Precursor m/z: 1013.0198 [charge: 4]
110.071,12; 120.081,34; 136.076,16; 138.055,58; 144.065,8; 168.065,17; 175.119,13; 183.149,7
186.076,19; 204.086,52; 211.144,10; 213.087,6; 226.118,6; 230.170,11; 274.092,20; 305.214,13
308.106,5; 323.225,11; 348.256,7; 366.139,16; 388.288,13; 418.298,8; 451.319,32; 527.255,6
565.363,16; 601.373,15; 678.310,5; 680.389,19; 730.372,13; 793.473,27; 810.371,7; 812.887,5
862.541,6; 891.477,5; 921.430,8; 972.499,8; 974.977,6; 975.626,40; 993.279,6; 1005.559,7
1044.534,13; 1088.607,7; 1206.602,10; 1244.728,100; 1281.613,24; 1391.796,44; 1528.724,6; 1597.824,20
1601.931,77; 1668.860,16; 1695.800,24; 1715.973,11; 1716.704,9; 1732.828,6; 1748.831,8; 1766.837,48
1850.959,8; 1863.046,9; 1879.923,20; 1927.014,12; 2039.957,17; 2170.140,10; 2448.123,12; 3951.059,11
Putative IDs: {"(+304.21)-ARS(+79.97)PQELDQGTGAALC(+57.02)FFNPLFPGDLGPTK(+304.21)R": 0.99}
Cleavages seen: 15 of 30
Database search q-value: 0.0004
Organism: Rattus norvegicus
Measured neutral mass: 4048.050 Da
Residues whose order the peaks leave open: A1-E6, L7-D8, Q9-G12, P20-L21, P23-D25, G27-K30
What each peak is: y1 at 175.119, y5 at 862.541, y6 at 975.626, y9 at 1244.728, y10 at 1391.796, y12 at 1601.931, y13 at 1715.973, y14 at 1863.046, y15^2 at 1005.559, y16 at 2170.140, b6^2 at 527.255, b8 at 1281.613, b12^2 at 812.887, b13 at 1695.800, b14 at 1766.837, b15 at 1879.923, b16 at 2039.957, b19 at 2448.123, b3-98 at 601.373, b13-98 at 1597.824, b14-98 at 1668.860, b14-18 at 1748.831, b15-98^2 at 891.477, b25-18^2 at 1528.724, a1 at 348.256, int. PL-28 at 183.149, int. PL at 211.144, int. PQ at 226.118, int. C(+57.02)F at 308.106, imm F at 120.081, cleaved tag at 305.214

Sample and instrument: The origin of the sample is Rattus norvegicus. The sample: material: hippocampus; time: aged (70 weeks old at start); extract: phosphopeptide enrichment; tmt mix: ethanol gavage and water gavage rats; fraction: 4. Peptides were produced with trypsin as the protease. Tandem mass spectra were obtained on Q Exactive HF.